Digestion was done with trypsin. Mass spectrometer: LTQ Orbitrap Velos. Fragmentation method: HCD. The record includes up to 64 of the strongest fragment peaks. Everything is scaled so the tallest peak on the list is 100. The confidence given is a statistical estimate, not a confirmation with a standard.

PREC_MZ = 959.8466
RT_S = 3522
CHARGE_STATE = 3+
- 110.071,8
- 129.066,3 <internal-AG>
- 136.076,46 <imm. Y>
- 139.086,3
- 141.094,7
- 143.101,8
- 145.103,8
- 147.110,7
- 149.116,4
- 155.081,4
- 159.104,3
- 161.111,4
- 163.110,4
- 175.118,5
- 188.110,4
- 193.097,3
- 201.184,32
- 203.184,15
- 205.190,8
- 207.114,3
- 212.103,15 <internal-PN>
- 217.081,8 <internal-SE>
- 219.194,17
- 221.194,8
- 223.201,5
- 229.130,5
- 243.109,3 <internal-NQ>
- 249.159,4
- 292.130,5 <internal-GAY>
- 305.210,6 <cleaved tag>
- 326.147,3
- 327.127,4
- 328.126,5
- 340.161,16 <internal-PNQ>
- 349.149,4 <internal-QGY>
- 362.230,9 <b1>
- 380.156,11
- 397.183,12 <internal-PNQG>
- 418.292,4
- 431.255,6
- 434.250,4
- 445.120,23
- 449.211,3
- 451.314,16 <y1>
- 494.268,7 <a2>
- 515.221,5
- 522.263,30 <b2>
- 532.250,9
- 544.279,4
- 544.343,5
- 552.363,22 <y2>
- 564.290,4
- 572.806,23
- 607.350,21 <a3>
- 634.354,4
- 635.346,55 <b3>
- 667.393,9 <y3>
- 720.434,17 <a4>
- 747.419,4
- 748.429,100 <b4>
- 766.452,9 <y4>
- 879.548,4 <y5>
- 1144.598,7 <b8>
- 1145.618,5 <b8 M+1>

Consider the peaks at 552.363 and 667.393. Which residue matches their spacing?
A gap of 115.030 fits aspartate (D), residue mass 115.027.

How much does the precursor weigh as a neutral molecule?
By the relation M = (m/z − 1.00728) × 3, M is 2876.518 Da.

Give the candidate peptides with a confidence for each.
(itraq8)-GC(cam)LLPNQGYLSEAGAYLVDTK(itraq8) (confidence 0.99)

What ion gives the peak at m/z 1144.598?
m/z 1144.598 is assigned as b8, that is, the first 8 residues (GCLLPNQG), charge 1+.

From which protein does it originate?
Phosphatidylinositol 4-kinase type 2-beta (Pi4k2b, Q5XIL2, Rattus norvegicus), residues 174 to 194.

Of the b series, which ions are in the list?
b1, b2, b3, b4 and b8.